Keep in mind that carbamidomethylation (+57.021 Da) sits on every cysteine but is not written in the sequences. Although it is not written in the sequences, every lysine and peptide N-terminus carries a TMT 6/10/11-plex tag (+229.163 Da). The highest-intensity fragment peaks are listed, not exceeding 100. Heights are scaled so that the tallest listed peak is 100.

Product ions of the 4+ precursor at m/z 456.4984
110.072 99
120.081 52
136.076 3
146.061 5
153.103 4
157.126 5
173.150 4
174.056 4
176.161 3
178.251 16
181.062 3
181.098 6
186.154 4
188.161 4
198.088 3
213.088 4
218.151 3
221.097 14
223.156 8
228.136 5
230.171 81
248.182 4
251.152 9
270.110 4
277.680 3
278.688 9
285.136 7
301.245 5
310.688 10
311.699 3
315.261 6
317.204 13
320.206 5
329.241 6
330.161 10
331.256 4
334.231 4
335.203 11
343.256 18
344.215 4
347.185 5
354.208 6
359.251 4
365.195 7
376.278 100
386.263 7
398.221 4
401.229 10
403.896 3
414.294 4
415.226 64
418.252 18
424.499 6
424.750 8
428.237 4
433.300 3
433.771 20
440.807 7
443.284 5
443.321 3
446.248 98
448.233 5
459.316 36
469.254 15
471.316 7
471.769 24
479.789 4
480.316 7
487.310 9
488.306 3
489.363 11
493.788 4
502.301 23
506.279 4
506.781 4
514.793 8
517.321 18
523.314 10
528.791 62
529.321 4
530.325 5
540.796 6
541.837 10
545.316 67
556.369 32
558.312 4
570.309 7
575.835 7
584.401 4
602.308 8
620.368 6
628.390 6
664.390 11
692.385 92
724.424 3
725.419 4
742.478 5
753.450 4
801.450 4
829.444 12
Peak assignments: 376.28 (y1); 110.07 (imm H); 446.25 (b2); 692.39 (b4); 230.17 (tag ion); 545.32 (b3); 415.23 (b5 2+); 528.79 (b7 2+); 120.08 (imm F); 459.32 (y2-CH4SO); 556.37 (y3-CH4SO); 471.77 (b6 2+); 418.25 (a2); 517.32 (a3); 317.20 (b1); 829.44 (b5); 664.39 (a4); 310.69 (y3 2+); 523.31 (y2); 278.69 (y3-CH4SO 2+); 251.15 (HL internal); 223.16 (HL-CO internal); 602.31 (b8 2+); 285.14 (FH internal); 365.20 (HLN internal); 620.37 (y3); 228.14 (LN internal); 398.22 (FHL internal); 428.24 (b2-H2O); 801.45 (a5); 359.25 (y1-NH3)
Top candidate: SEVFHLNM(+15.99)PM(+15.99)K
Chance of being right: 0.99
Close rivals: -
Modified residues: oxidation on M8 and oxidation on M10
Elemental formula: C75[13C]8H133N17[15N]2O22S2
Theoretical neutral mass: 1821.9523 Da
Share of listed intensity explained: 69%
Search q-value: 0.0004
Taxon: Desulfitobacterium hafniense

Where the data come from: Sample from Desulfitobacterium hafniense DCB-2. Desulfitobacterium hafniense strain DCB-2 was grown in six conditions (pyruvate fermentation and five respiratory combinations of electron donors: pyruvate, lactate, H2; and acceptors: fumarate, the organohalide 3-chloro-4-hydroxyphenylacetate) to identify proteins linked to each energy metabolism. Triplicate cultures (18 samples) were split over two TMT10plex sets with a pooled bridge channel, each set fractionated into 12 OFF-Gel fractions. Sample details: strain: DCB-2; material: cells; extract: OFF-Gel peptide fraction; fraction: 09. The proteins were cleaved with trypsin. MS instrument: Orbitrap Fusion Lumos | fragmentation: HCD.